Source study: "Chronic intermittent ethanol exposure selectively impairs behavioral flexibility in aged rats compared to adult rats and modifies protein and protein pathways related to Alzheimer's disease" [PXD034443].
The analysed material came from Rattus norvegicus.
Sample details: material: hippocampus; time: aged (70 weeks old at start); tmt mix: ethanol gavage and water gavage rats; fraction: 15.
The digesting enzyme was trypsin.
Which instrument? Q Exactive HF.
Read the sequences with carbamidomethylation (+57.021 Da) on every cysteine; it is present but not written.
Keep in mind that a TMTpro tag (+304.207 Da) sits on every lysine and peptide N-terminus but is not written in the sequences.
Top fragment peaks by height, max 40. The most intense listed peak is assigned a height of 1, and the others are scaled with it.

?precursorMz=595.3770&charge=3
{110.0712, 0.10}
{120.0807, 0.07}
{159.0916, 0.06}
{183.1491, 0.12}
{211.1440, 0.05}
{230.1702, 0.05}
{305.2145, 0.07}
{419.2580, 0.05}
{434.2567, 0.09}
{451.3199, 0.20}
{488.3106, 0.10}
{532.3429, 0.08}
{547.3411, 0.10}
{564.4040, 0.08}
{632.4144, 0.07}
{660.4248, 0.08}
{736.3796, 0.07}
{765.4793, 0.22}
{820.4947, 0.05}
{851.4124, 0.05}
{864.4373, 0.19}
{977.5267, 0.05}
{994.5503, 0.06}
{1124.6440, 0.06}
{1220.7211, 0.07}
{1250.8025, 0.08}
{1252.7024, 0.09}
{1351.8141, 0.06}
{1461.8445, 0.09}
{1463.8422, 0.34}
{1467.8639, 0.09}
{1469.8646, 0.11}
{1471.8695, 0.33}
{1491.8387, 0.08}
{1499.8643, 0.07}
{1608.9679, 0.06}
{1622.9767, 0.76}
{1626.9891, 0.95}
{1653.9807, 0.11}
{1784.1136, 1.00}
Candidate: TQPILDILLK plus a sodium ion in place of a proton (+21.982 Da), site not determined, 40%; or FLLSRRQQK, 10%
Measured neutral mass: 1783.109 Da
Ion assignments (top candidate):
  305.2145 intact tag
  451.3199 y1
  564.4040 y2
  977.5267 b6-NH3
  994.5503 b6
  1220.7211 b8
  1250.8025 y8
  1784.1136 precursor